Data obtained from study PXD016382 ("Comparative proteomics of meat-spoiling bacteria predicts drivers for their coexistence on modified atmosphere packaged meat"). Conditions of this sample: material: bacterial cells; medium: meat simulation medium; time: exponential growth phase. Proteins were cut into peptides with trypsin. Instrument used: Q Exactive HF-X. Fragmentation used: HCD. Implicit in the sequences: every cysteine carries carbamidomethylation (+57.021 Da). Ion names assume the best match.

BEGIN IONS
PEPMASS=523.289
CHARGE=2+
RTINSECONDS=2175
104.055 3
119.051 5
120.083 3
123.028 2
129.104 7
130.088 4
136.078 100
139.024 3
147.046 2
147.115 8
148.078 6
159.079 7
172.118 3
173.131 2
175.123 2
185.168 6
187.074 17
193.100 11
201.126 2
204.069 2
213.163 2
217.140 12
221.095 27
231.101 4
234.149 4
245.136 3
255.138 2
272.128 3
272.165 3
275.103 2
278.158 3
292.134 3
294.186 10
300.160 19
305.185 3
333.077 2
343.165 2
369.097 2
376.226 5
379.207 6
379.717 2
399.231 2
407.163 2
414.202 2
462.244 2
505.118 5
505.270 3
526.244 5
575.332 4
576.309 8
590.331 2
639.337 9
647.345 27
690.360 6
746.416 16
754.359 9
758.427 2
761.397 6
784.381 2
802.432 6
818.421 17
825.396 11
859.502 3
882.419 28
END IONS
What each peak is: 147.115 -> y1 | 234.149 -> y2 | 305.185 -> y3 | 376.226 -> y4 | 505.270 -> y5 | 576.309 -> y6 | 647.345 -> y7 | 746.416 -> y8 | 859.502 -> y9 | 187.074 -> b2 | 300.160 -> b3 | 399.231 -> b4 | 129.104 -> y1-H2O | 130.088 -> y1-NH3 | 159.079 -> a2 | 272.165 -> a3 | 272.128 -> int(AAE) | 343.165 -> int(AAEA)
Peptide call: DALVAAEAASK [0.99]
Mods: none; Molecular formula: C44H76N12O17; Intensity explained: 28%; Bond coverage: 9 of 10; Protein: Uncharacterized protein (BTBSAS_90058, A0A1D2LPM0); Residues: 66-76; Taxon: Brochothrix thermosphacta; Neutral mass: 1044.563 Da
Likely co-fragmented peptide: YGADLM(ox)TMK/2 at m/z 523.25, with 221.095 -> b2 | 278.158 -> y2 | 292.134 -> b3 | 379.207 -> y3 | 407.163 -> b4 | 526.244 -> y4 | 754.359 -> y6 | 825.396 -> y7 | 882.419 -> y8